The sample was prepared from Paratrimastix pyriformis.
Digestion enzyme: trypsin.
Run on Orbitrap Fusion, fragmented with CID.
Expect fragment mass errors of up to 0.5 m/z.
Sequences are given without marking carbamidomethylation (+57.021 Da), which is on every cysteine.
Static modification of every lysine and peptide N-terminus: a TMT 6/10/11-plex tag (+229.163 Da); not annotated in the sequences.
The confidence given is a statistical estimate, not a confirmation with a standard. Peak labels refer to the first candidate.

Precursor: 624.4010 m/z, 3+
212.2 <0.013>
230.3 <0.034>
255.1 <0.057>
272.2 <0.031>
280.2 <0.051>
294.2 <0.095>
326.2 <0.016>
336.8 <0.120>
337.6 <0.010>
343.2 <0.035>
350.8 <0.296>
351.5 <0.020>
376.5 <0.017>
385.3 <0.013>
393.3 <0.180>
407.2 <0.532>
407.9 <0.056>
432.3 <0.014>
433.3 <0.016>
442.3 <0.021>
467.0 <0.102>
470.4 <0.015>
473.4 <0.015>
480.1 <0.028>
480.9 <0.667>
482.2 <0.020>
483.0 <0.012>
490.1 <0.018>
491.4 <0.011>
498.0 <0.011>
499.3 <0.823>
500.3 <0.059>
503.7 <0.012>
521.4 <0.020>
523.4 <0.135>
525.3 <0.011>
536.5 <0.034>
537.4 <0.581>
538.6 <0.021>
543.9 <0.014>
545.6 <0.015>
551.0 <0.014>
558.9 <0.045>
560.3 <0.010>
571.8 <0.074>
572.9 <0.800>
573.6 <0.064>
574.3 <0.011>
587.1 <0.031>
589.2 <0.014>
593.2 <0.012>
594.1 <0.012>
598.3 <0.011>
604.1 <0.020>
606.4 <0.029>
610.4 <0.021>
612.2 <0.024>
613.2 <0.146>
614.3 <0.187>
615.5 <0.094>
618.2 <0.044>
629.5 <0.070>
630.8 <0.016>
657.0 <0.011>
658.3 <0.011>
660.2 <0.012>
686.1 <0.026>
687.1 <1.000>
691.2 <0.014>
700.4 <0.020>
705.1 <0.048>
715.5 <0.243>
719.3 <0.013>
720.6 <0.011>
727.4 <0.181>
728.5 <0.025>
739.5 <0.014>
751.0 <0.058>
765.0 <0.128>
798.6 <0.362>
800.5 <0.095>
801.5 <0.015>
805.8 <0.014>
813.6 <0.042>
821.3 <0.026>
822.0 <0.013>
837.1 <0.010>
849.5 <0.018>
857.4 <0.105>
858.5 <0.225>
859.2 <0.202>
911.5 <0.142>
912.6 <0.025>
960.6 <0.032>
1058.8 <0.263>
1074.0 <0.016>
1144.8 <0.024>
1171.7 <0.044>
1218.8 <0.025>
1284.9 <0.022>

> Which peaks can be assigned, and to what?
{"y2-17": 255.1, "y2": 272.2, "b1^2": 294.2, "y3": 343.2, "b2^2": 350.8, "b3^2": 407.2, "y4": 442.3, "b4^2": 480.9, "y5": 499.3, "y5 M+1": 500.3, "b5^2": 537.4, "b6^2": 572.9, "y6": 614.3, "y6 M+1": 615.5, "b7^2": 629.5, "b8^2": 687.1, "b9^2": 715.5, "y7": 727.4, "y7 M+1": 728.5, "b10^2": 765.0, "y8": 798.6, "b11^2": 800.5, "b3": 813.6, "y9": 911.5, "y9 M+1": 912.6, "b4": 960.6, "b6": 1144.8, "y11": 1171.7, "y12": 1284.9}

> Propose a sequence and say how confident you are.
KLIFIAIDGVAPR
Match probability: 0.99

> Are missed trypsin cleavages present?
1, C-terminal to K1.

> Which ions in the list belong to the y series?
y2, y3, y4, y5, y6, y7, y8, y9, y11 and y12.

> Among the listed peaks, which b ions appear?
b1, b2, b3, b4, b5, b6, b7, b8, b9, b10 and b11.

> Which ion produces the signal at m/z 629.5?
m/z 629.5: b7^2, the first 7 residues (KLIFIAI), charge 2+.